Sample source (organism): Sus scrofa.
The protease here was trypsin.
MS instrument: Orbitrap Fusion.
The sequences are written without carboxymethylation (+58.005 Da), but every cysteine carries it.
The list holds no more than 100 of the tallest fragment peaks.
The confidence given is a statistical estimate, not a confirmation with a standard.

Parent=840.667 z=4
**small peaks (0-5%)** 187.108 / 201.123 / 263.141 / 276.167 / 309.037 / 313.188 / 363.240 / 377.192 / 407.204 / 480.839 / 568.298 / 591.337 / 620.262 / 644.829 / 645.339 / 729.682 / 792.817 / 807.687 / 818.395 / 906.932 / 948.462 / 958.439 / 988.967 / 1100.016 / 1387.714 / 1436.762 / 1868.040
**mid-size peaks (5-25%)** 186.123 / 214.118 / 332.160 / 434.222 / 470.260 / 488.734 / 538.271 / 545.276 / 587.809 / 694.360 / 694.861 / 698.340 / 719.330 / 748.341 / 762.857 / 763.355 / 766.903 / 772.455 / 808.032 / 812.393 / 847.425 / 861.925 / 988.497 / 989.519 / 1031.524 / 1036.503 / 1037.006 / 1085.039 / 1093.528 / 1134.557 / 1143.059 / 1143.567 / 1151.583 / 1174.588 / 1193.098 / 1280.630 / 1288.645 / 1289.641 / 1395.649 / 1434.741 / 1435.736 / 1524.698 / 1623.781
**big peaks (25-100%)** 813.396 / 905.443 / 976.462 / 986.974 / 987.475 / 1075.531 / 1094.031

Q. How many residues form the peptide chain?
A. Length: 29 residues.

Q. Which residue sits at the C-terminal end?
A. Lysine [K].

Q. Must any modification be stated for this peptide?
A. The answer is no.

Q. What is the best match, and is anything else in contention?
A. DLKPETEYVVNVYSVVEDEYSEPLKGTEK [near certain]

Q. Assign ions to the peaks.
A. y17^2 iso1 at 987.475; y17^2 at 986.974; y19^2 iso1 at 1094.031; b9 at 1075.531; y16^2 at 905.443; b8 at 976.462; b7 at 813.396; y20^2 iso1 at 1143.567; y19^2 at 1093.528; y14^2 at 812.393; y7 at 772.455; y18^2 iso1 at 1037.006; y20^2 at 1143.059; y18^2 at 1036.503; y13 at 1524.698; b12^2 iso1 at 694.861; b12^2 at 694.360; b9^2 at 538.271; int VN at 214.118; b10 at 1174.588; y15^2 at 861.925; y13^2 iso1 at 763.355; b11 iso1 at 1289.641; b8^2 at 488.734; y13^2 at 762.857; b11 at 1288.645; y12 at 1395.649; int KG at 186.123; y14 at 1623.781; y4 at 434.222; y10 at 1151.583; y11 at 1280.630; y12^2 at 698.340; y10-NH3 at 1134.557; int PETEYV at 719.330; b10^2 at 587.809; b18-H2O^2 at 1031.524; int VVN at 313.188; b12 at 1387.714; int SV at 187.108; b11^2 at 644.829; a8 at 948.462; b8-H2O at 958.439; b7^2 at 407.204; int YV at 263.141; a2 at 201.123

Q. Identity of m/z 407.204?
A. m/z 407.204 corresponds to b7^2, i.e. the first 7 residues (DLKPETE), charge 2+.

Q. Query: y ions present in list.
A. y4, y7, y10, y11, y12, y13, y14, y15, y16, y17, y18, y19 and y20.